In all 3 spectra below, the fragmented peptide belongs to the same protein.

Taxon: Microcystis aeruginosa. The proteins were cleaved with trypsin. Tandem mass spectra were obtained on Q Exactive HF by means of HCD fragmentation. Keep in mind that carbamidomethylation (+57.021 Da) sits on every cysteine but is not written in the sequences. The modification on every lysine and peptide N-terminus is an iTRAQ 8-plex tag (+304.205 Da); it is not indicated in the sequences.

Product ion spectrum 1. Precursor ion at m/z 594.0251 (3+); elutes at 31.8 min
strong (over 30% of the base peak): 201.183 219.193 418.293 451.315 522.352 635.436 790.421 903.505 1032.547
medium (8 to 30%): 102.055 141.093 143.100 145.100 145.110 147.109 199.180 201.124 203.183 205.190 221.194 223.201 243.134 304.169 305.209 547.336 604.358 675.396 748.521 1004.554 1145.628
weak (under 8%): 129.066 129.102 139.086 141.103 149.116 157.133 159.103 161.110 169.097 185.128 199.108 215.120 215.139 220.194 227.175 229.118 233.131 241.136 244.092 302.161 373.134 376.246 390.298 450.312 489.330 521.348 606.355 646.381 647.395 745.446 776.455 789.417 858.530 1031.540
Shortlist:
1. IEGADLEIIAK [99%]
Peak labels: b(5) (790.421); y(2) (522.352); b(7) (1032.547); y(1) (451.315); b(1) (418.293); b(6) (903.505); y(3) (635.436); b(2) (547.336); immonium E (102.055); cleaved tag (305.209); b(4) (675.396); b(3) (604.358); internal-II-CO (199.180); internal-LE (243.134); b(8) (1145.628); y(4) (748.521); a(7) (1004.554); internal-DL-CO (201.124); internal-IA-CO (157.133); a(1) (390.298); internal-LE-CO (215.139); internal-GAD (244.092); internal-II (227.175); internal-DL (229.118); internal-IA (185.128); internal-EGAD (373.134); internal-GA (129.066)

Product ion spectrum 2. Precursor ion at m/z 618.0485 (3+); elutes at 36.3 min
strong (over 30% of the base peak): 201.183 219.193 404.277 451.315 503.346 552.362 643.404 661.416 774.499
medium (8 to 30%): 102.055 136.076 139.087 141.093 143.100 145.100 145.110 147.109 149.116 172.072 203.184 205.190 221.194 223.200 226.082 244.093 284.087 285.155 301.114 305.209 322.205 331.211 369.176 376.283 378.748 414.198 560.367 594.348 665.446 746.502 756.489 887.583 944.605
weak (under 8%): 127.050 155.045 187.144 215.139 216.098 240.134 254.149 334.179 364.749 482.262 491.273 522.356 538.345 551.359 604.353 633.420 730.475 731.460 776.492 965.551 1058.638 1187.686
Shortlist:
1. VVGTILGNEITK [99%]
Peak labels: y(2) (552.362); b(1) (404.277); y(1) (451.315); b(4) (661.416); b(4)-H2O (643.404); b(5) (774.499); b(2) (503.346); cleaved tag (305.209); y(3) (665.446); b(3) (560.367); b(5)-H2O (756.489); internal-GN (172.072); b(6) (887.583); internal-NE (244.093); internal-GNE (301.114); b(7) (944.605); immonium E (102.055); internal-NE-H2O (226.082); a(5) (746.502); internal-LGN (285.155); a(1) (376.283); internal-LGNE (414.198); internal-TI (215.139); b(9) (1187.686); y(6) (965.551); internal-TI-CO (187.144); internal-NE-CO (216.098); a(4) (633.420); b(8) (1058.638)

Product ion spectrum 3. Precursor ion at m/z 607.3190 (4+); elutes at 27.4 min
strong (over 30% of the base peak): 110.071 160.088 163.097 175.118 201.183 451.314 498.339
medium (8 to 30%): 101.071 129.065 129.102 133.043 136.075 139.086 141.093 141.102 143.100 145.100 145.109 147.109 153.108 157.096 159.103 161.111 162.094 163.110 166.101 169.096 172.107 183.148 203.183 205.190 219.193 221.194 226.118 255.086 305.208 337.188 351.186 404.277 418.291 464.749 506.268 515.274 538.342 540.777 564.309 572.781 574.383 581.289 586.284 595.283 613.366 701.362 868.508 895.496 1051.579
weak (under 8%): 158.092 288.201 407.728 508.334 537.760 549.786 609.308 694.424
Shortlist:
1. VCHLNTCPAGVATQDPLLR [99%]
Peak labels: y(4) (498.339); y(1) (175.118); immonium H (110.071); b(1) (404.277); b(5)^2 (464.749); cleaved tag (305.208); b(6)-H2O^2 (506.268); y(8)-H2O (895.496); immonium C(cam) (133.043); b(2) (564.309); b(7)^2 (595.283); b(3)^2 (351.186); internal-PAG (226.118); b(6)^2 (515.274); b(3) (701.362); y(10)-H2O (1051.579); b(7)-H2O^2 (586.284); y(5) (613.366); immonium Q (101.071); y(1)-NH3 (158.092); y(2) (288.201); b(4)^2 (407.728)

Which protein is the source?
NADH-dependent glutamate synthase large subunit (gltB, B0JQB9).